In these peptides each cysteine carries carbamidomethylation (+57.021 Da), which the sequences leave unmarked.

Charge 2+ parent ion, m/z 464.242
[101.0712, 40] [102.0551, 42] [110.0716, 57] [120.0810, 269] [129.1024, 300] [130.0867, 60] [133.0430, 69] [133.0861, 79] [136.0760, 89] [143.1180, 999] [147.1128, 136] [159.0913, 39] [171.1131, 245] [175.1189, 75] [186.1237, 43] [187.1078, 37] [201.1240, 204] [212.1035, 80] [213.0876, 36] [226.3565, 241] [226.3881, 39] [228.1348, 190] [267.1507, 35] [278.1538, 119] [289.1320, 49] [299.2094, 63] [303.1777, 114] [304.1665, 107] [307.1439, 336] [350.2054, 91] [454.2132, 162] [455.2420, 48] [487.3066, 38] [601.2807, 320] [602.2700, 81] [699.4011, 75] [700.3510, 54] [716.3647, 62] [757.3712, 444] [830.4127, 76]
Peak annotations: F immonium (120.0810), y1-H2O (129.1024), y1-NH3 (130.0867), C(cam) immonium (133.0430), a2 (143.1180), y1 (147.1128), b2 (171.1131), b3 (228.1348), y2-H2O (289.1320), int. GVF (304.1665), y2 (307.1439), y3 (454.2132), precursor-H2O^2 (455.2420), y4 (601.2807), y5 (700.3510), y6 (757.3712)
ID: GLGVFFCK (secure, 99%)
Monoisotopic mass: 926.4684 Da
Backbone bonds with an ion: 6 of 7
Protein: Intermembrane lipid transfer protein VPS13D (VPS13D, Q5THJ4)
Protein's organism: Homo sapiens
Observed mass: 926.469 Da

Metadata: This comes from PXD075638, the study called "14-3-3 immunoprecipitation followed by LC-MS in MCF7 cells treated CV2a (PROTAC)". This one is from Homo sapiens. Sample conditions: strain: MCF7; material: cells; extract: pan-14-3-3 immunoprecipitation. The protein sample was treated with trypsin for digestion. The measurements used Orbitrap Exploris 480 as the mass spectrometer and HCD for fragmentation.